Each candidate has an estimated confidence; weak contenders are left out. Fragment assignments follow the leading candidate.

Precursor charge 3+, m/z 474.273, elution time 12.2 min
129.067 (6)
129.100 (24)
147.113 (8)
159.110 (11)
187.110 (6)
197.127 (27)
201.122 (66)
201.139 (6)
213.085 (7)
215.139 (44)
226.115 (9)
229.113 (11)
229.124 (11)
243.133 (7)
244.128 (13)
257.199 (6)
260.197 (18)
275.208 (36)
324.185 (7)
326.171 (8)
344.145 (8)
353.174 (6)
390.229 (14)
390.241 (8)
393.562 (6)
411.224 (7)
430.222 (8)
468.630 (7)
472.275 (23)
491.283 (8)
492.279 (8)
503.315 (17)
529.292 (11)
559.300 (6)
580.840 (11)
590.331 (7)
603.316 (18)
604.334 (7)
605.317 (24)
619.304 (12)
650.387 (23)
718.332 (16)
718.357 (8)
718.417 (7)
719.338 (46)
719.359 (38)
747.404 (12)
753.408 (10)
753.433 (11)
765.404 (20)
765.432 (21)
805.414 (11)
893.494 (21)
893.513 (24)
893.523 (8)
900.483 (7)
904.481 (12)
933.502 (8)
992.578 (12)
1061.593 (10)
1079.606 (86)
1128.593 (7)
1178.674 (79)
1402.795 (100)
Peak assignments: 147.113 y1, 187.110 y3-NH3(2+), 215.139 a2, 243.133 b2, 257.199 y2-H2O, 275.208 y2, 390.229 y3, 393.562 y10(3+), 411.224 b4-H2O, 503.315 y4, 580.840 y10-H2O(2+), 650.387 y5, 747.404 y6-H2O, 753.408 b7-H2O, 765.404 y6, 893.513 y7, 900.483 b8-H2O, 992.578 y8, 1061.593 y9-H2O, 1079.606 y9, 1128.593 b10-H2O, 1178.674 y10
First choice: EIVSVKDFIDKK
Confidence in the match: 0.99
Monoisotopic mass: 1419.7973 Da; Bond coverage: 10 of 11; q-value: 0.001; Measured neutral mass: 1419.797 Da; Residues whose order the peaks leave open: E1-I2

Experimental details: Protein cleavage by trypsin. Instrument of acquisition: TripleTOF 5600.